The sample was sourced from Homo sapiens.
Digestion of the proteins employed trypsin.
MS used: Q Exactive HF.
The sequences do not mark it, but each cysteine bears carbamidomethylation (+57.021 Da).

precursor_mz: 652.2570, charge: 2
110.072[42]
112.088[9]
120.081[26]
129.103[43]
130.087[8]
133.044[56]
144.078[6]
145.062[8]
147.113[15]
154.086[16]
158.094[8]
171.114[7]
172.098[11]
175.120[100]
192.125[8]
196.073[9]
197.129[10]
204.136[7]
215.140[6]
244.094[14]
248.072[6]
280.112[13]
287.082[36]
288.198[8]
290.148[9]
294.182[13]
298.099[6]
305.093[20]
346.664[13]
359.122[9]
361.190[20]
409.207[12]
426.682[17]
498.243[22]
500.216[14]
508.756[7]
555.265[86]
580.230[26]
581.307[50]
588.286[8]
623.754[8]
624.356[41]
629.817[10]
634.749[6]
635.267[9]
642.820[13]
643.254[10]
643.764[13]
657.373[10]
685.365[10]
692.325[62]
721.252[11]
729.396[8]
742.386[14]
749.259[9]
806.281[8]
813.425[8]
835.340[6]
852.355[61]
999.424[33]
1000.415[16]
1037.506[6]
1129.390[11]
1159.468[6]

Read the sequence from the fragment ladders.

Converting the precursor at m/z 652.2570 (2+) to neutral mass gives 1302.499 Da.

y series, read from the C-terminus, starting from water plus a proton (19.018):
y1 175.120: +156.102 = R
y2 290.148: +115.028 = D
y4 498.243: +208.095 = maybe A + H; order not shown
y5 555.265: +57.022 = G
y6 692.325: +137.060 = H
y7 852.355: +160.030 = C(+57.02)
y8 999.424: +147.069 = F
y9 1159.468: +160.044 = C(+57.02)
From the final y ion to the full peptide (MH+): 144.04 = maybe G + S; order not shown

b series, N-terminal end first, starting from the mass of a proton (1.007):
b2 145.062: +144.055 = maybe G + S; order not shown
b3 305.093: +160.031 = C(+57.02)
b ion 749.259: +444.166 = a gap (residues unknown)
b ion 806.281: +57.022 = G
b ion 1129.390: +323.109 = maybe C(+57.02) + Y; order not shown
From the final b ion to the whole peptide (MH+ minus water): 156.11 = R

These singly charged ions give only part of the sequence: [gap 144.055]CFCHG[gap 208.095]DR.

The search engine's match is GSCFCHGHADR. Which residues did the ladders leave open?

GS weighs 144.053, for the gap of 144.055.
HA weighs 208.096, for the gap of 208.095.
Total: 1302.498 Da calculated, 1302.499 Da from the precursor.

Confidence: 0.99
Peaks accounted for: 175.120 = y1+, 290.148 = y2+, 498.243 = y4+, 555.265 = y5+, 692.325 = y6+, 346.664 = y6++, 852.355 = y7+, 426.682 = y7++, 999.424 = y8+, 500.216 = y8++, 1159.468 = y9+, 580.230 = y9++, 623.754 = y10++, 145.062 = b2+, 305.093 = b3+, 749.259 = b6+, 806.281 = b7+, 1129.390 = b10+, 158.094 = y1-NH3+, 835.340 = y7-NH3+, 287.082 = b3-H2O+, 643.254 = p-H2O++, 248.072 = int(SC), 298.099 = int(CH), 110.072 = H immonium, 112.088 = R-NH3 immonium, 120.081 = F immonium, 133.044 = C(cam) immonium